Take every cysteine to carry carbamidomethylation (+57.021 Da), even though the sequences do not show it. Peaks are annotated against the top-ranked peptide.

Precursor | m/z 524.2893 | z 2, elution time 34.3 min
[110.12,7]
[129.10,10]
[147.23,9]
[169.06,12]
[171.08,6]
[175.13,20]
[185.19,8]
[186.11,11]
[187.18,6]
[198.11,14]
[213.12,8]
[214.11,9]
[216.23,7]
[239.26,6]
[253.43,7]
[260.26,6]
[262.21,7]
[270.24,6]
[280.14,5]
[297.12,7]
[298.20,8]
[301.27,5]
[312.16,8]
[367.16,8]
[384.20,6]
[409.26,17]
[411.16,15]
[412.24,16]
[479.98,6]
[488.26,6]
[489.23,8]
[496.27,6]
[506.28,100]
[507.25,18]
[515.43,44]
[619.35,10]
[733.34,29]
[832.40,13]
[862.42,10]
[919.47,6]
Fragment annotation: y1 175.13, y2 312.16, y3 409.26, y4 506.28, y5 619.35, y6 733.34, y6++ 367.16, y7 832.40, y8 919.47, b2 216.23, y4-H2O 488.26, y4-NH3 489.23, b2-H2O 198.11, b3-H2O 297.12, b3-NH3 298.20, b4-H2O 411.16, b4-NH3 412.24, parent-H2O++ 515.43, immonium H 110.12, y4 isotope 507.25
Plausible peptides:
1. QSVNLPPHR, probability 0.99
PTMs: none
Formula: C45H74N16O13
Monoisotopic mass: 1046.5621 Da
Intensity explained: 71%
Bonds covered: 8 of 8
Measured neutral mass: 1046.564 Da
Order not shown by the fragments: none

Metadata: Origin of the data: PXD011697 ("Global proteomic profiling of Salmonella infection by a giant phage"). The sample originates from Salmonella phage SPN3US. Protease: trypsin. The data come from Orbitrap Fusion Lumos. Low-resolution MS/MS; allow 0.5 m/z on fragment masses.